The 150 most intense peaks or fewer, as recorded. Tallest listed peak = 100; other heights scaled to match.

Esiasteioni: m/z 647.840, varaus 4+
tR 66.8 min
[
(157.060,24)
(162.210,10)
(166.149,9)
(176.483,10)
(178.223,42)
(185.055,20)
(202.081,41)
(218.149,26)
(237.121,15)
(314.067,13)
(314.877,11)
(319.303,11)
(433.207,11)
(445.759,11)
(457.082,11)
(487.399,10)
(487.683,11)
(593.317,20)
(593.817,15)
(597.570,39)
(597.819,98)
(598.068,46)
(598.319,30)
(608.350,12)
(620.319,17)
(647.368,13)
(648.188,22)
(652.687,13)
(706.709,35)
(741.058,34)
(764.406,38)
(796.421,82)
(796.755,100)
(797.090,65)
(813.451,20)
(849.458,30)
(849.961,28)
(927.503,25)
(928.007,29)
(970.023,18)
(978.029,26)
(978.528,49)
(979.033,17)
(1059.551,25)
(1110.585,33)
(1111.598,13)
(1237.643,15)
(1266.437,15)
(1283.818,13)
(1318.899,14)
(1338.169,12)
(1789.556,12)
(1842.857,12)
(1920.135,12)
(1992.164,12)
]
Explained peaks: 185.055 (b(2)-NH3), 202.081 (b(2)), 218.149 (y(2)), 433.207 (int PATY), 597.570 (y(22)^4), 597.819 (y(11)^2), 598.319 (y(11)^2 M+1), 620.319 (y(6)), 706.709 (y(19)^3), 796.421 (y(22)^3), 796.755 (y(22)^3 M+1), 797.090 (y(22)^3 M+2), 849.458 (y(15)^2), 849.961 (y(15)^2 M+1), 927.503 (y(17)^2), 928.007 (y(17)^2 M+1), 978.029 (y(18)^2), 978.528 (y(18)^2 M+1), 979.033 (y(18)^2 M+2), 1059.551 (y(19)^2)
Potential peptides:
- SNPATYTGVFDKIRSLFAATTEAK: 0.90
Bond coverage: 8 of 23
Source protein: UvrABC system protein A (uvrA, A0QYW4)
Organism: Mycolicibacterium smegmatis
Neutral mass: 2587.331 Da

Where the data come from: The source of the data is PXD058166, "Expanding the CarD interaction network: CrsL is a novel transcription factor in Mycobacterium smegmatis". The sample derives from Mycolicibacterium smegmatis. Conditions of this sample: material: cells; genotype: wild type (untagged); time: exponential phase (6 h); medium: Middlebrook 7H9 with 0.2% glycerol and 0.05% Tween 80; extract: anti-FLAG immunoprecipitation eluate. Peptides were produced with trypsin as the protease. Instrument: Orbitrap Fusion Lumos, HCD.